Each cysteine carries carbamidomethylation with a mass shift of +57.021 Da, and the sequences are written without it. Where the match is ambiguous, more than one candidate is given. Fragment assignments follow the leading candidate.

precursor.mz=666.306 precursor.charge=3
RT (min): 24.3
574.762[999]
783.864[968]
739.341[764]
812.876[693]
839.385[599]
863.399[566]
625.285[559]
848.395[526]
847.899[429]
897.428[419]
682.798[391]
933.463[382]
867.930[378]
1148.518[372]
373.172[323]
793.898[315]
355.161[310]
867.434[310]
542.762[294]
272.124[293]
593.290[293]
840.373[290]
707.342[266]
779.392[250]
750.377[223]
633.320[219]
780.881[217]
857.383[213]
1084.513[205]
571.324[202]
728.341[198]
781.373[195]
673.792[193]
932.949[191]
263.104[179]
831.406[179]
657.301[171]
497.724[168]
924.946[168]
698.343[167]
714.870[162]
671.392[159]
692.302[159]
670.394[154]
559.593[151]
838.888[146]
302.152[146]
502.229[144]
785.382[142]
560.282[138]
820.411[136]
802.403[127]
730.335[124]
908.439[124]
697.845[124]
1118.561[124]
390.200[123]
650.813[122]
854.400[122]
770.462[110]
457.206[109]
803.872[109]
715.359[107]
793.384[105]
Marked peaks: [(657.301, "y5"), (728.341, "y6 +A"), (857.383, "y7 +E"), (497.724, "y8^2 +H"), (1148.518, "y10 +PG"), (574.762, "y10^2"), (625.285, "y11^2 +T"), (682.798, "y12^2 +D"), (739.341, "y13^2 +L"), (812.876, "y14^2 +F"), (863.399, "y15^2 +T"), (272.124, "b3 +GDV"), (373.172, "b4 +T"), (633.320, "b6 +FL"), (793.384, "y7-CH4SO"), (1084.513, "y10-CH4SO"), (542.762, "y10-CH4SO^2"), (593.290, "y11-CH4SO^2"), (673.792, "y12-H2O^2"), (707.342, "y13-CH4SO^2"), (780.881, "y14-CH4SO^2"), (803.872, "y14-H2O^2"), (854.400, "y15-H2O^2"), (355.161, "b4-H2O"), (502.229, "b5-H2O"), (730.335, "b7-H2O")]
Best hit: GDVTFLDTPGHEAFTSM(ox)R
Confidence in the match: very high, 99%
Modified residues: oxidation on M17; Chemical formula: C86H129N23O30S; Calculated monoisotopic mass: 1995.8996 Da; Intensity explained: 48%; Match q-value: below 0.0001; Species: Myxococcus xanthus

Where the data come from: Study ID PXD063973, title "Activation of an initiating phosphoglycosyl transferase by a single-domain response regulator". This sample is of Myxococcus xanthus DK 1622 origin. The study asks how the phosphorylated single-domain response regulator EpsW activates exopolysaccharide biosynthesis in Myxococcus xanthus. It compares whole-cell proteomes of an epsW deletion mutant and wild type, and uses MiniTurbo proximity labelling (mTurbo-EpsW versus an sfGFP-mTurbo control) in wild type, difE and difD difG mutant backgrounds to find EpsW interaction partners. Sample conditions: strain: DK1622 background; material: cells. Protein digestion was performed with trypsin. MS2 spectra: HCD, acquired on Orbitrap Exploris 480.